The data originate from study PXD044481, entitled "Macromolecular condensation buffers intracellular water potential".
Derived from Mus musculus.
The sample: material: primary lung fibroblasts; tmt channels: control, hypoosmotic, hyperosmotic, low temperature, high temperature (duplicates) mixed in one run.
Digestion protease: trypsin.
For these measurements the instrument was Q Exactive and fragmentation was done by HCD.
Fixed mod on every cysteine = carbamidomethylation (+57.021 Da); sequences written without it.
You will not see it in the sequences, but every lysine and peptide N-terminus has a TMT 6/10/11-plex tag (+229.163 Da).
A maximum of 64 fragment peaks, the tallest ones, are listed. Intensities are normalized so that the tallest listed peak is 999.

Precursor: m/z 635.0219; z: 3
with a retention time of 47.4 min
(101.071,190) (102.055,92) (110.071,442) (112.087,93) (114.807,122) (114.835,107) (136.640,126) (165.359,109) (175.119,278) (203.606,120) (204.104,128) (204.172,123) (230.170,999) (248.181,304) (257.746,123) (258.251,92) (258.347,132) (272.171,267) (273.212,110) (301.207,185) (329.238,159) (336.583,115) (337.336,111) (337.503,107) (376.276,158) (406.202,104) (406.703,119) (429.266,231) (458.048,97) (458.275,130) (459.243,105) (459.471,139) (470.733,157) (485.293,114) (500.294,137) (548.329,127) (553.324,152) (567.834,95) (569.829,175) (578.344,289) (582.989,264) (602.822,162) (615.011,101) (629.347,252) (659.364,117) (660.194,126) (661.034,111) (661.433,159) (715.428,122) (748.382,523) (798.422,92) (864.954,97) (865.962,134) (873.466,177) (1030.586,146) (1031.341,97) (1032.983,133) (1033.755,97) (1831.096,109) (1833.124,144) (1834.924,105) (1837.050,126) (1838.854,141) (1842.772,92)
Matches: {"AQFGDKPSEGRPR": 0.99}
Modifications: only the fixed ones
Calculated mass: 1902.0477 Da
Backbone bonds with an ion: 7 of 12
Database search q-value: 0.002
Precursor neutral mass: 1902.044 Da
Order not shown by the fragments: F3-D5, P7-E9, G10-R11
What each peak is:
immonium Q: 101.071
immonium E: 102.055
immonium R-NH3: 112.087
y1+: 175.119
intact tag: 230.170
y2+: 272.171
a1+: 273.212
b1+: 301.207
b2+: 429.266
y4+: 485.293
b6++: 553.324
y8-NH3++: 569.829
y8++: 578.344
prec-NH3+++: 629.347
b5+: 748.382
y7+: 798.422